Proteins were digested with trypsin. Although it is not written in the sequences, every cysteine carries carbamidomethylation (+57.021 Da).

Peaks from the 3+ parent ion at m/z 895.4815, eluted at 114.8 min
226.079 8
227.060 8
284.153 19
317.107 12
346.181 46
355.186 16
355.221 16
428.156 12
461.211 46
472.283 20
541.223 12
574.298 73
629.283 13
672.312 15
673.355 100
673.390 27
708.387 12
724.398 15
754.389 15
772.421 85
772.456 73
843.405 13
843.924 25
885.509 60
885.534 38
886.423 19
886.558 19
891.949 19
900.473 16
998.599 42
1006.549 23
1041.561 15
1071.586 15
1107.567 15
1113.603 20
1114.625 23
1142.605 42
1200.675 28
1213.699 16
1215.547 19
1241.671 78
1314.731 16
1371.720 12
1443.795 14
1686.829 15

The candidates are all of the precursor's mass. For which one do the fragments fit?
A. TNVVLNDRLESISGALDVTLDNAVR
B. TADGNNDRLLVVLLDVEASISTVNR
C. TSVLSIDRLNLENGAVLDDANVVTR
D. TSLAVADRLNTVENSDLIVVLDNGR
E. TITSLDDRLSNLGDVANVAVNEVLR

D
Per candidate, the matched b and y ions number 4 for A, 0 for B, 1 for C, 16 for D and 0 for E.

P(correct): 0.99
Matched peaks: 346.181: y_3 +NGR, 461.211: y_4 +D, 574.298: y_5 +L, 673.355: y_6 +V, 772.421: y_7 +V, 885.509: y_8 +I, 998.599: y_9 +L, 1200.675: y_11 +SD, 472.283: b_5, 1041.561: b_10, 1142.605: b_11 +T, 1241.671: b_12 +V, 1686.829: b_16, 843.924: b_16²⁺, 900.473: b_17²⁺ +L, 1006.549: b_19²⁺ +IV, 891.949: b_17-NH3²⁺, 1114.625: a_11, 317.107: internal-NSD